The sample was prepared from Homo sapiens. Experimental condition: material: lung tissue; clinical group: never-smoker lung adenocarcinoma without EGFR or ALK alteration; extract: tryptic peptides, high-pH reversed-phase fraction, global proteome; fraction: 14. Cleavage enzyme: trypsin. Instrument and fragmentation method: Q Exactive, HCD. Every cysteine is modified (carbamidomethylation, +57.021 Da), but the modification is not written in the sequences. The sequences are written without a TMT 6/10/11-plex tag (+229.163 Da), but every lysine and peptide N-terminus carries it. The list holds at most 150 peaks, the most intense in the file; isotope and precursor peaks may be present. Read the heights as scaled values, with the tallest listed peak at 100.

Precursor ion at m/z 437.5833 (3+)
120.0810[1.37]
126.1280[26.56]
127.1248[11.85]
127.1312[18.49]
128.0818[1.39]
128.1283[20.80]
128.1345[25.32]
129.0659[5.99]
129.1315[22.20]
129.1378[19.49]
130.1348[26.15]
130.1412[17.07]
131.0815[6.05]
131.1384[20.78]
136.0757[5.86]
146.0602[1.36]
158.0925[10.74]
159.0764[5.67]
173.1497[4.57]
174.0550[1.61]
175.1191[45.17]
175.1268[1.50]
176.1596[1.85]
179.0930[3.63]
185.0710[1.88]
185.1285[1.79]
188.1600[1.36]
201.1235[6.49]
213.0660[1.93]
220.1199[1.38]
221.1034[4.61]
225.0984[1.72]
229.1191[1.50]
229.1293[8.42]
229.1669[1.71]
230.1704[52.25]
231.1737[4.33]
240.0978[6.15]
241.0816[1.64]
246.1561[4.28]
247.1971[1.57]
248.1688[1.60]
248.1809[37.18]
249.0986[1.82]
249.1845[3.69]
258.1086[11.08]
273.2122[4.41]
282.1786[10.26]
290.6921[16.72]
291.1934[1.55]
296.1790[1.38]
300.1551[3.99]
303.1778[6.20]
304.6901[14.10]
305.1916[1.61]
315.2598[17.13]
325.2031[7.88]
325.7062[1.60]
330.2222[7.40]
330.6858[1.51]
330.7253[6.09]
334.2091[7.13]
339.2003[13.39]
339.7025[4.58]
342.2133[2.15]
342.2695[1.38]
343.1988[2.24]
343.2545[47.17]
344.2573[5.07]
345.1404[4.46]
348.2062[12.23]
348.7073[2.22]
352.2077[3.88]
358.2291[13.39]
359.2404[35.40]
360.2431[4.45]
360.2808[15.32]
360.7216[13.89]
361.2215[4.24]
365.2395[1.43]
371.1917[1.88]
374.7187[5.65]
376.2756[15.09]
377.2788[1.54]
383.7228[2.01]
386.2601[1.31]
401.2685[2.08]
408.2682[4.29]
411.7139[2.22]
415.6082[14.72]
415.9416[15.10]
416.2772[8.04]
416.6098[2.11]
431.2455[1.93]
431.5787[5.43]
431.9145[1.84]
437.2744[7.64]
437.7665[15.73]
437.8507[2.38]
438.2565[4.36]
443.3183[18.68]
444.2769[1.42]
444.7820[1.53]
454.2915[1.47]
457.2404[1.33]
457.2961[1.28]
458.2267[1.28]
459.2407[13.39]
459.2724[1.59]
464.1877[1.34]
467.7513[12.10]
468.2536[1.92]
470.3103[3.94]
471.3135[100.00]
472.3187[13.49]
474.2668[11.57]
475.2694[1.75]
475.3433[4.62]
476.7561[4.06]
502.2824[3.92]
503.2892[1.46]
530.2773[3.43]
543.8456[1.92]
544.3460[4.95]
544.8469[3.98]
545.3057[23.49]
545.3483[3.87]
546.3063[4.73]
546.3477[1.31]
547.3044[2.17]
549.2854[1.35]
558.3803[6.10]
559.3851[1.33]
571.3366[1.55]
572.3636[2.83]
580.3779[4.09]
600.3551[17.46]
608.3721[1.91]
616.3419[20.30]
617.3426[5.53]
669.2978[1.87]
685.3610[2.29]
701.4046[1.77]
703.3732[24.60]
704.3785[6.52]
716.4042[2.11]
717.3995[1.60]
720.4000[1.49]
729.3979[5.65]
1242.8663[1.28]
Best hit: LQHSAADIAR - 0.99
PTMs: only the fixed ones
Share of listed intensity explained: 66%
Neutral mass: 1309.728 Da
Cleavage: one end was not made by the enzyme
Order taken from the database: none
Peaks accounted for:
tag reporter: 126.1280
tag reporter: 127.1248
tag reporter: 127.1312
tag reporter: 128.1283
tag reporter: 128.1345
tag reporter: 129.1315
tag reporter: 129.1378
tag reporter: 130.1348
tag reporter: 130.1412
int. SA-CO: 131.0815
tag reporter: 131.1384
y1-NH3+: 158.0925
int. SA: 159.0764
y1+: 175.1191
int. IA: 185.1285
int. DI-CO: 201.1235
int. HS: 225.0984
int. DI: 229.1191
y2-NH3+: 229.1293
whole tag: 230.1704
whole tag isotope: 231.1737
y2+: 246.1561
int. AAD: 258.1086
b3-NH3++: 296.1790
int. ADI: 300.1551
b3++: 304.6901
b3++ isotope: 305.1916
a1+: 315.2598
b4-H2O++: 339.2003
b4-H2O++ isotope: 339.7025
y3-NH3+: 342.2133
b1+: 343.2545
b1+ isotope: 344.2573
int. SAAD: 345.1404
b4++: 348.2062
b4++ isotope: 348.7073
y3+: 359.2404
y3+ isotope: 360.2431
int. AADI: 371.1917
b5-H2O++: 374.7187
b5++: 383.7228
y8-H2O++: 411.7139
parent-H2O+++: 431.5787
parent-H2O+++ isotope: 431.9145
a2+: 443.3183
b2-NH3+: 454.2915
y4-NH3+: 457.2404
b7-H2O++: 467.7513
b7-H2O++ isotope: 468.2536
b2+: 471.3135
b2+ isotope: 472.3187
y4+: 474.2668
y4+ isotope: 475.2694
b7++: 476.7561
y5+: 545.3057
y5+ isotope: 546.3063
y5+ 2nd isotope: 547.3044
a3+: 580.3779
b3+: 608.3721
y6+: 616.3419
y6+ isotope: 617.3426
y7-H2O+: 685.3610
y7+: 703.3732
y7+ isotope: 704.3785